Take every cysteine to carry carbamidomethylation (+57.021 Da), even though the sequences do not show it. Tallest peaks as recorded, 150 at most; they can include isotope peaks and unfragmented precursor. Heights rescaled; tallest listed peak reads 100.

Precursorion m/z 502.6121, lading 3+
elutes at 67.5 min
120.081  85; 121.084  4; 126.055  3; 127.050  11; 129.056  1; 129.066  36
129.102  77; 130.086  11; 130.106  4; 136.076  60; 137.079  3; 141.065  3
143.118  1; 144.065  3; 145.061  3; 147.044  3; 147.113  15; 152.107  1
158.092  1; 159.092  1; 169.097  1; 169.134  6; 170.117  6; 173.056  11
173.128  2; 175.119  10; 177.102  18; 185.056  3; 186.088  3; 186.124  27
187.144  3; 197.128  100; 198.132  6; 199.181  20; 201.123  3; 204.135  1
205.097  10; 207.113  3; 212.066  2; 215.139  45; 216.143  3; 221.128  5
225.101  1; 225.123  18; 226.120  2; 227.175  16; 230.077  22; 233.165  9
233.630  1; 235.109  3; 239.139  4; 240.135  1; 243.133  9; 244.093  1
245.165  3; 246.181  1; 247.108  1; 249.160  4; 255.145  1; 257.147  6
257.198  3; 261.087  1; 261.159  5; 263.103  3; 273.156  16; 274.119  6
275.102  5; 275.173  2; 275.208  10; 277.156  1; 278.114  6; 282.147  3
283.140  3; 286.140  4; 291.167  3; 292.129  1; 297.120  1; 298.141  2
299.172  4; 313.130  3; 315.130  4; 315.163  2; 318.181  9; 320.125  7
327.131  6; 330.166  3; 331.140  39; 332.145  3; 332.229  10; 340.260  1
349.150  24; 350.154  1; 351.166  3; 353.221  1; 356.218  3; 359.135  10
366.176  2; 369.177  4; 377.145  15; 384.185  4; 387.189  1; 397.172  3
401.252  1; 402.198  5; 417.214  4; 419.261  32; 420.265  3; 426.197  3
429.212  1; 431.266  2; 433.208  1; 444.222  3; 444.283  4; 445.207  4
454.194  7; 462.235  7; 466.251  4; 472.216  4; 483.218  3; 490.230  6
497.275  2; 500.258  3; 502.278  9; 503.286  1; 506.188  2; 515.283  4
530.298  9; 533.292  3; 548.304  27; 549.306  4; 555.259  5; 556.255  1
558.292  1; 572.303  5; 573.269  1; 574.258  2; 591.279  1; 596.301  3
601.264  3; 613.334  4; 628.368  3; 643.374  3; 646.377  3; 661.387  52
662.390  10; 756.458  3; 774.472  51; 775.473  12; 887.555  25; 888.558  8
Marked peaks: 147.113 y1 +K; 275.208 y2 +K; 332.229 y3 +G; 419.261 y4 +S; 548.304 y5 +E; 661.387 y6 +L; 774.472 y7 +I; 887.555 y8 +I; 444.283 y8^2; 243.133 b2 +EI; 129.102 y1-H2O; 130.086 y1-NH3; 257.198 y2-H2O; 401.252 y4-H2O; 530.298 y5-H2O; 643.374 y6-H2O; 756.458 y7-H2O; 225.123 b2-H2O; 282.147 b3-H2O; 397.172 b4-H2O; 454.194 b5-H2O; 601.264 b6-H2O; 215.139 a2; 230.077 int GDG; 255.145 int SGK-H2O; 273.156 int SGK; 286.140 int IGD; 318.181 int GFI; 320.125 int DGF; 330.166 int LES; 340.260 int IIL; 356.218 int ILE; 377.145 int GDGF; 387.189 int LESG; 402.198 int ESGK; 431.266 int GFII; 433.208 int DGFI; 120.081 F immonium; 121.084 F immonium 13C; 130.106 y1-H2O 13C; 216.143 a2 13C; 420.265 y4 13C; 549.306 y5 13C; 662.390 y6 13C; 775.473 y7 13C; 888.558 y8 13C
Assignment: EIGDGFIILESGKK
Match confidence: high
Theoretical neutral mass: 1504.8137 Da
Precursor mass error: +0.5 ppm
Bond coverage: 9 of 13
From protein: Coenzyme A disulfide reductase, putative (TDE_0153, Q73RD6)
Location: 219-232
Protein's organism: Treponema denticola
Neutral mass: 1504.814 Da
Order not fixed by the main ion series: E1-I2, G3-F6

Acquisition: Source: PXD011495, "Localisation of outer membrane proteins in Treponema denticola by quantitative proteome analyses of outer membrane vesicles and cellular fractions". The sample comes from Treponema denticola ATCC 35405. The protein sample was treated with trypsin for digestion. Instrument = Q Exactive.